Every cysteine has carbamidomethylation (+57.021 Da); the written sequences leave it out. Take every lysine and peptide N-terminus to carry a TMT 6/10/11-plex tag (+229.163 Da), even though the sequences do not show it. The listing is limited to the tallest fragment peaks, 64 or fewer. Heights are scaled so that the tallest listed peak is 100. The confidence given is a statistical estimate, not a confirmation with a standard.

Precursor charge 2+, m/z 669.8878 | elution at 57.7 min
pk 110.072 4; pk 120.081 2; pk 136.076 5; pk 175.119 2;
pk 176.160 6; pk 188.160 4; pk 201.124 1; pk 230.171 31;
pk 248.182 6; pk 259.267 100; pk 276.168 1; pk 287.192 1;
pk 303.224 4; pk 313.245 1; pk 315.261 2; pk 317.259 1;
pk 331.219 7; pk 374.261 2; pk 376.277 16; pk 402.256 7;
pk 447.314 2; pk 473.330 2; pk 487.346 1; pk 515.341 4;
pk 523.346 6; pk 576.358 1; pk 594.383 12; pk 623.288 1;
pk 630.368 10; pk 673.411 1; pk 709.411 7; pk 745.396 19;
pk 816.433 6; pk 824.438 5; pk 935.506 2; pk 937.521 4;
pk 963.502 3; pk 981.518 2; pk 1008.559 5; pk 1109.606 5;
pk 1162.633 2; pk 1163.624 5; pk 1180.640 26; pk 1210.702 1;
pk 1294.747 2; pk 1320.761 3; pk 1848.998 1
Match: TALDDAFK
Certainty: 0.99
Other contenders: none
Error: +1.0 ppm | Share of listed intensity explained: 45% | Bonds covered: 7 of 7 | From protein: Trigger factor (tig, P80698) | Protein positions: 26-33 | Organism: Bacillus subtilis | Residues whose order the peaks leave open: none
Peak assignments: 120.081 (Imm-F); 230.171 (cleaved tag); 303.224 (a_1); 331.219 (b_1); 374.261 (a_2); 376.277 (y_1); 402.256 (b_2); 487.346 (a_3); 515.341 (b_3); 523.346 (y_2); 594.383 (y_3); 630.368 (b_4); 709.411 (y_4); 745.396 (b_5); 816.433 (b_6); 824.438 (y_5); 935.506 (a_7); 937.521 (y_6); 963.502 (b_7); 1008.559 (y_7)

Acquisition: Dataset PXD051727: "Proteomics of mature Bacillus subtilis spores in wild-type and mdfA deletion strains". The sample analysed here came from Bacillus subtilis PY79. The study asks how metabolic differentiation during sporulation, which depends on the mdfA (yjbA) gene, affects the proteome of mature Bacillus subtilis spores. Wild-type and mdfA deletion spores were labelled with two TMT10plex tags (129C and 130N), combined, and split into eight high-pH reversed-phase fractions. Sample conditions: strain: PY79; material: mature spores; extract: high pH reversed-phase peptide fraction; fraction: 3. The proteins had been digested by trypsin. Spectrometer: Orbitrap Fusion.